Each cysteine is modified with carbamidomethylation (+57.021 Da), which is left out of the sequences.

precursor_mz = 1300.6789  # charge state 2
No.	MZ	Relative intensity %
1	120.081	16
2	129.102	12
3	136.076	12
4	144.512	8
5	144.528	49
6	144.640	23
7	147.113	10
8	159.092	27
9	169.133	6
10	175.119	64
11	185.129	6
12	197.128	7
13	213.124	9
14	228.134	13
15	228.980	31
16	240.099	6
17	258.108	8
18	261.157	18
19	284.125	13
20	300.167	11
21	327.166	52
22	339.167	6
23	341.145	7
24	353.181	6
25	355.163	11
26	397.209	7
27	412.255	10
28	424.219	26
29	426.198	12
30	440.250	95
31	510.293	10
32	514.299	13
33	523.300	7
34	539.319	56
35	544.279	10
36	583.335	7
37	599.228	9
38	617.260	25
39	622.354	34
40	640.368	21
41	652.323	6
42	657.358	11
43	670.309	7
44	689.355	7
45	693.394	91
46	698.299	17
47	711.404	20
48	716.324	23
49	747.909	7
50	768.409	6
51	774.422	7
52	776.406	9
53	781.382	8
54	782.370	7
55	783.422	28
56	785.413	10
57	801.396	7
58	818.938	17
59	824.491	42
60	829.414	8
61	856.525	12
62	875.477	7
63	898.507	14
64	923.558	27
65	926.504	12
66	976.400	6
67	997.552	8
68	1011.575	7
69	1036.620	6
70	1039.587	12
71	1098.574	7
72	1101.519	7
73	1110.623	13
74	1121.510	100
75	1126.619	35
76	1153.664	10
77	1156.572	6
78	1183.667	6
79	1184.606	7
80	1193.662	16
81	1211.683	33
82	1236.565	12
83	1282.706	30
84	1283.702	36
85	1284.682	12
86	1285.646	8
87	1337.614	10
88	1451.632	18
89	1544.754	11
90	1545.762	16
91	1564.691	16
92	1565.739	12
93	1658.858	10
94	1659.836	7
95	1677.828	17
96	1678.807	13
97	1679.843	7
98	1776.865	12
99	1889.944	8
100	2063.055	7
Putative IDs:
1. (+42.01)-GLNLVTAIVLINTDPGGEEEVYNK 99%
Modifications: acetylation on the N-terminus
Backbone bonds with an ion: 15 of 23
Interpreted peaks:
y_1: 147.113
y_2: 261.157
y_3: 424.219
y_5: 652.323
y_6: 781.382
y_10: 1121.510
y_13: 1451.632
y_16: 1776.865
y_17: 1889.944
b_2: 213.124
b_3: 327.166
b_4: 440.250
b_5: 539.319
b_6: 640.368
b_7: 711.404
b_8: 824.491
b_9: 923.558
y_1-H2O: 129.102
b_6-H2O: 622.354
b_7-H2O: 693.394
a_2: 185.129
a_4: 412.255
internal LN: 228.134
internal PGGE: 341.145
internal PGGEEE: 599.228
immonium Y: 136.076

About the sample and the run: Digest: trypsin. Note that the data were acquired on Orbitrap Exploris 480 with HCD fragmentation.